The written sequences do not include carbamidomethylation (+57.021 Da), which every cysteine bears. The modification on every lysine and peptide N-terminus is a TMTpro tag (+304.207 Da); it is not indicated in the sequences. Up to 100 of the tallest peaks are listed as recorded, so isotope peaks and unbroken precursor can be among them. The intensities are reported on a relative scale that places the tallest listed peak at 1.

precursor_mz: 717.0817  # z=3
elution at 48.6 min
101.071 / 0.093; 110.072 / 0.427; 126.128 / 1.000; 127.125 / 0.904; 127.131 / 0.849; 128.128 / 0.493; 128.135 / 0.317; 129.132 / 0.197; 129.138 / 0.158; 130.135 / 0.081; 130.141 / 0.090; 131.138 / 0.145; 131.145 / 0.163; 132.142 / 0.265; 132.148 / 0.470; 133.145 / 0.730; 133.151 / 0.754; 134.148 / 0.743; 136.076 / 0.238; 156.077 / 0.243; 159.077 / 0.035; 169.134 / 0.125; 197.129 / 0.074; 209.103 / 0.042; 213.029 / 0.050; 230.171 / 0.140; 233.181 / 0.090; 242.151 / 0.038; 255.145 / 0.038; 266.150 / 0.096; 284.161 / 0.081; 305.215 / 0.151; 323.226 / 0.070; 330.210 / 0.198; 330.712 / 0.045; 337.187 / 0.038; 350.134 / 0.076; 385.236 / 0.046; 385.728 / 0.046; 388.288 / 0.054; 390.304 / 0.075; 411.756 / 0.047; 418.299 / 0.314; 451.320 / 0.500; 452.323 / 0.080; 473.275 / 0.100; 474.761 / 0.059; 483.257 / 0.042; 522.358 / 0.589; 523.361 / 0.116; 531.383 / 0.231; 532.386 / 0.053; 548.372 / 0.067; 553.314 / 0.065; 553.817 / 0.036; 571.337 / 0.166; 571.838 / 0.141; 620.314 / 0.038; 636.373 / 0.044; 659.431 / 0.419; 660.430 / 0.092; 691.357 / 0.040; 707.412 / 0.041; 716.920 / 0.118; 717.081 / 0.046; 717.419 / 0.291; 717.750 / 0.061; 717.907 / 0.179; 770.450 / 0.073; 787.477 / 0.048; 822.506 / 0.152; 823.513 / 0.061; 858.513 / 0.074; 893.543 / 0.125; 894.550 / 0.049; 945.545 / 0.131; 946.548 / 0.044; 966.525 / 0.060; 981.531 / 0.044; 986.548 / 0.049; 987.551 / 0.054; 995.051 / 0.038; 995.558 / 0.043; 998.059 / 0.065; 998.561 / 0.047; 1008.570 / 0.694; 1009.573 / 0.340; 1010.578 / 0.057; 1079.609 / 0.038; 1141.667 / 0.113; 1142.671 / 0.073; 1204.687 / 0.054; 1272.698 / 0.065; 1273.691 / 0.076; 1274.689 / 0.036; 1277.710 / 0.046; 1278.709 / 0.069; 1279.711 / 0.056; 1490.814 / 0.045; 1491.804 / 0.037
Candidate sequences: {"LLQYADPVSAQHAK": "99%"}
Error: +2.1 ppm
Cleavages seen: 11 of 13
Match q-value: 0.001
From protein: Polypyrimidine tract-binding protein 1 (PTBP1, P26599)
Species: Homo sapiens
Order not shown by the fragments: Q3-Y4, P7-V8
Interpreted peaks:
101.071 imm(Q)
110.072 imm(H)
126.128 reporter
127.125 reporter
127.131 reporter
128.128 reporter
128.135 reporter
129.132 reporter
129.138 reporter
130.135 reporter
130.141 reporter
131.138 reporter
131.145 reporter
132.142 reporter
132.148 reporter
133.145 reporter
133.151 reporter
134.148 reporter
136.076 imm(Y)
159.077 internal-SA
169.134 internal-PV-CO
197.129 internal-PV
209.103 internal-HA
242.151 internal-LQ
266.150 internal-PVS-H2O
284.161 internal-PVS
305.215 tag ion
330.210 y_3++
330.712 y_3++ isotope
350.134 internal-YAD
385.728 y_4-NH3++
390.304 a_1+
418.299 b_1+
451.320 y_1+
452.323 y_1+ isotope
473.275 y_6++
483.257 internal-PVSAQ
522.358 y_2+
523.361 y_2+ isotope
531.383 b_2+
532.386 b_2+ isotope
571.337 y_8++
571.838 y_8++ isotope
620.314 internal-PVSAQH
717.081 p+++
770.450 y_4-NH3+
787.477 y_4+
822.506 b_4+
823.513 b_4+ isotope
858.513 y_5+
893.543 b_5+
894.550 b_5+ isotope
945.545 y_6+
946.548 y_6+ isotope
1008.570 b_6+
1009.573 b_6+ isotope
1010.578 b_6+ 2nd isotope
1141.667 y_8+
1142.671 y_8+ isotope
1204.687 b_8+
1490.814 b_11+

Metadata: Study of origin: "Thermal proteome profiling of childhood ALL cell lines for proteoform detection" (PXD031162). The biological source of the sample is Homo sapiens. Experimental condition: material: cells; health: childhood B cell precursor acute lymphoblastic leukemia; extract: soluble protein after heat treatment; fraction: 55. The proteins were cleaved with trypsin. The spectra come from Q Exactive HF, and fragmentation was by HCD.